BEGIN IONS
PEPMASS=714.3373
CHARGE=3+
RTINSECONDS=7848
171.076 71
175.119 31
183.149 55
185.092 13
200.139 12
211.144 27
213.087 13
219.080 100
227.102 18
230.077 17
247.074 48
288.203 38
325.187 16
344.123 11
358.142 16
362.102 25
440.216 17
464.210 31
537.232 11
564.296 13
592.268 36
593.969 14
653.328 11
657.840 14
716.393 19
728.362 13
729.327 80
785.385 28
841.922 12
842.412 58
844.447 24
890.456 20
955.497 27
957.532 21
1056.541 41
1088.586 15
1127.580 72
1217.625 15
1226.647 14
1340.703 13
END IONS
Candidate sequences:
- N[Deamidated]MDPLNDNVATLLHQSSDR | fairly confident
Mods: deamidation on N1
Monoisotopic mass: 2139.9855 Da
Cleavages seen: 15 of 18
Protein match: Myosin-10 (Myh10, Q61879)
Residues: 595-613
Species: Mus musculus
Residues the ladder does not order: N1-M2, S16-D18
Ion assignments:
- 175.119: y1 +R
- 464.210: y4 +SSD
- 592.268: y5 +Q
- 729.327: y6 +H
- 842.412: y7 +L
- 955.497: y8 +L
- 1056.541: y9 +T
- 1127.580: y10 +A
- 564.296: y10++
- 1226.647: y11 +V
- 1340.703: y12 +N
- 728.362: y13++ +D
- 785.385: y14++ +N
- 841.922: y15++ +L
- 890.456: y16++ +P
- 593.969: y16+++
- 247.074: b2 +N[Deamidated]M
- 362.102: b3 +D
- 219.080: a2
- 183.149: int. PL-CO
- 185.092: int. DP-CO
- 211.144: int. PL
- 213.087: int. DP
- 230.077: int. ND
- 325.187: int. PLN
- 440.216: int. DPLN
- 653.328: int. PLNDNV

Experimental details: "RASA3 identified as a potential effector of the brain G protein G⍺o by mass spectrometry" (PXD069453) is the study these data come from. Sampled organism(s): Mus musculus. Whole brain lysate pretreated with GDP or GTPγS; anti-Gαo or control IgG crosslinked-bead IP; short SDS-PAGE gel plug, in-gel trypsin digestion; nanoACQUITY UPLC C18, Q Exactive Plus DDA HCD. For digestion, trypsin was used. The measurements were made on Q Exactive Plus.